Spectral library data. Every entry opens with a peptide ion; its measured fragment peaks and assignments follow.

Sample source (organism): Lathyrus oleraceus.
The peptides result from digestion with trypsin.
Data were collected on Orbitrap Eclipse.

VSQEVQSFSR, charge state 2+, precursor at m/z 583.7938
84.044 11 E-H2O immonium
101.071 14 Q immonium
105.066 5
159.113 13 a(2)
175.119 11 y(1)
181.061 5
187.108 8 b(2)
216.098 20 internal SQ
258.108 11 internal QE
262.151 11 y(2)
297.156 11 b(3)-H2O
315.168 5 b(3)
333.188 22
345.141 16 internal SQE
357.177 7 internal QEV
409.220 11 y(3)
416.214 5 a(4)
426.198 6 b(4)-H2O
429.246 16
444.209 20 b(4)
446.272 19
481.738 52 y(8)-H2O++
496.251 53 y(4)
517.310 38
525.746 4 y(9)-NH3++
537.201 6
568.309 12
606.299 9 y(5)-H2O
607.283 13 y(5)-NH3
622.287 5
624.309 88 y(5)
630.393 8
723.378 85 y(6)
834.409 8 y(7)-H2O
852.418 100 y(7)
963.450 15 y(8)-NH3
980.477 35 y(8)
1049.497 8 y(9)-H2O
1067.507 32 y(9)
1077.494 5
Estimated confidence: 0.99

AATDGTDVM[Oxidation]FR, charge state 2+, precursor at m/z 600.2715
115.086 37 a(2)
143.081 26 b(2)
171.076 11
173.092 7 internal AT
175.119 9 y(1)
189.087 12 internal TD-CO
198.124 7
199.071 7 internal TD-H2O
199.108 7
217.082 26 internal TD
244.129 14 b(3)
256.093 10 internal TDG-H2O
274.104 9 internal TDG
322.188 13 y(2)
341.146 7 b(4)-H2O
405.225 8 y(3)-CH4SO
412.193 11 y(7)-H2O++
469.224 26 y(3)
469.706 10 y(8)-H2O++
504.294 19 y(4)-CH4SO
511.225 14
520.230 18 y(9)-H2O++
546.743 7
555.749 17 y(10)-H2O++
568.292 38 y(4)
582.263 8
591.268 11 precursor-H2O++
619.321 23 y(5)-CH4SO
683.318 57 y(5)
720.368 18 y(6)-CH4SO
777.389 57 y(7)-CH4SO
784.366 34 y(6)
823.377 13 y(7)-H2O
841.387 100 y(7)
892.415 43 y(8)-CH4SO
938.403 13 y(8)-H2O
956.413 62 y(8)
993.463 23 y(9)-CH4SO
1039.452 7 y(9)-H2O
1057.462 24 y(9)
Estimated confidence: 0.99

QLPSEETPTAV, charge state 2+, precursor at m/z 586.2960
118.086 35 y(1)
129.102 14
143.118 16
171.113 37 y(2)-H2O
173.092 15 internal TA
181.097 73 internal TP-H2O
189.124 71 y(2)
196.145 15
197.129 53
199.108 41 internal TP
214.155 100 a(2)
224.140 23 b(2)-H2O
228.135 17
242.150 41 b(2)
252.135 32 internal PTA-H2O
270.145 17 internal PTA
296.125 23 internal PSE-H2O
314.135 28 internal PSE
362.662 16
369.214 19 y(4)-H2O
384.183 27
387.225 81 y(4)
443.178 81 internal PSEE
474.228 13
488.272 15 y(5)
526.215 65
544.226 98 internal PSEET
666.310 27 b(6)-H2O
672.284 15
684.321 29 b(6)
724.315 48
732.387 22
742.326 15
749.347 24
767.357 75 b(7)-H2O
768.341 21 b(7)-NH3
785.368 85 b(7)
795.352 21
947.446 20
965.455 28 b(9)-H2O
Estimated confidence: 0.99

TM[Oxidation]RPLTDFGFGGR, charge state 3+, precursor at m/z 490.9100
120.080 77 F immonium
129.102 13
136.075 7
147.113 6
173.128 6
175.119 12 y(1)
177.102 10
235.107 10
272.134 6 y(3)-NH3
289.162 36 y(3)
294.170 17
318.177 12
328.694 15
405.195 8 b(3)
416.205 11 b(7)++
433.204 12
436.230 34 y(4)
441.762 52
493.251 100 y(5)
509.345 22
583.320 11
587.333 6 a(5)
589.294 64
592.382 9
611.819 10 y(11)++
615.329 13 b(5)
640.319 42 y(6)
653.340 7
656.379 24
667.347 6
702.378 18
705.465 9
755.346 22 y(7)
767.404 32 b(7)-CH4SO
769.464 24
780.432 13
831.402 45 b(7)
867.460 24
971.492 7 b(9)-CH4SO
1035.490 7 b(9)
Estimated confidence: 0.99

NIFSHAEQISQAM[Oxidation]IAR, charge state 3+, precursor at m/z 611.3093
110.071 10 H immonium
120.081 20 F immonium
129.102 15
136.075 25
147.113 11
155.118 14
175.119 18 y(1)
199.181 19
200.139 100 a(2)
228.135 15 b(2)
245.129 31 y(4)-NH3++
246.157 11 y(2)
359.242 12 y(3)
372.170 13 internal FSH
432.242 12
441.248 15
442.279 11 y(4)-CH4SO
506.277 15 y(4)
513.317 27 y(5)-CH4SO
577.317 43 y(5)
593.312 12
641.377 22 y(6)-CH4SO
686.353 13
700.313 23
705.374 28 y(6)
728.411 51 y(7)-CH4SO
771.396 11
792.410 61 y(7)
799.380 27 b(7)
802.904 18 y(14)++
803.403 30 y(14)++ isotope
809.468 14
830.468 14
863.477 17
881.489 14
905.489 14 y(8)
927.440 52 b(8)
931.517 29
978.505 13
996.516 11
Estimated confidence: 0.99